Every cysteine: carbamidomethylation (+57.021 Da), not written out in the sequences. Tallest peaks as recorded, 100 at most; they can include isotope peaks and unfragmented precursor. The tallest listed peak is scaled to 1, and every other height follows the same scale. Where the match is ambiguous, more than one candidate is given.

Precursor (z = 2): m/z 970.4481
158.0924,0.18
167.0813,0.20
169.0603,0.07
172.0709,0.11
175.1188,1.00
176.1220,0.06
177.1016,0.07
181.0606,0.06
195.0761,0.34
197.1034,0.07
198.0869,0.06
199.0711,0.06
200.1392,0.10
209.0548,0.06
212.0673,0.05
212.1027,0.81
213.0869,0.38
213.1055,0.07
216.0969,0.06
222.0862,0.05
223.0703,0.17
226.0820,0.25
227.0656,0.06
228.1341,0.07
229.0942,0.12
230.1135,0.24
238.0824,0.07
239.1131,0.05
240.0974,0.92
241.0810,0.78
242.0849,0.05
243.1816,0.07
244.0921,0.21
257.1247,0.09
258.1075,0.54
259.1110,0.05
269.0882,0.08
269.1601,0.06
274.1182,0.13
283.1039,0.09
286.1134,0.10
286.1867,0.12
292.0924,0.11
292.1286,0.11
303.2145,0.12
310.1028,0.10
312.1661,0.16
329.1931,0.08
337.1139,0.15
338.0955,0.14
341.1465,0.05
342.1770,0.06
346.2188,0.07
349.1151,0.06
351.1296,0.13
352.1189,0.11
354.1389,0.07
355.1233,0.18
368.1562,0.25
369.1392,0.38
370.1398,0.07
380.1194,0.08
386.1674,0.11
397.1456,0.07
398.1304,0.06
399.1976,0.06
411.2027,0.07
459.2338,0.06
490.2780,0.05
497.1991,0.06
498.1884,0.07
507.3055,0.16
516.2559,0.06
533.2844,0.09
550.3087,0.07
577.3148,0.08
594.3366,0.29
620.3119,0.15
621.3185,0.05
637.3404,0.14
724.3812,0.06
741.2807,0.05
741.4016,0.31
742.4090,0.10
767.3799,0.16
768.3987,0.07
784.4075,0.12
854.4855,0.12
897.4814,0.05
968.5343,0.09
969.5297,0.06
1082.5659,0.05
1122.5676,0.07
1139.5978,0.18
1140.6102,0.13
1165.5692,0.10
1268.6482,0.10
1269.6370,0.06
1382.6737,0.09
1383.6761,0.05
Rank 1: no reliable match

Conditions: The protease here was trypsin. Fragmentation method: HCD.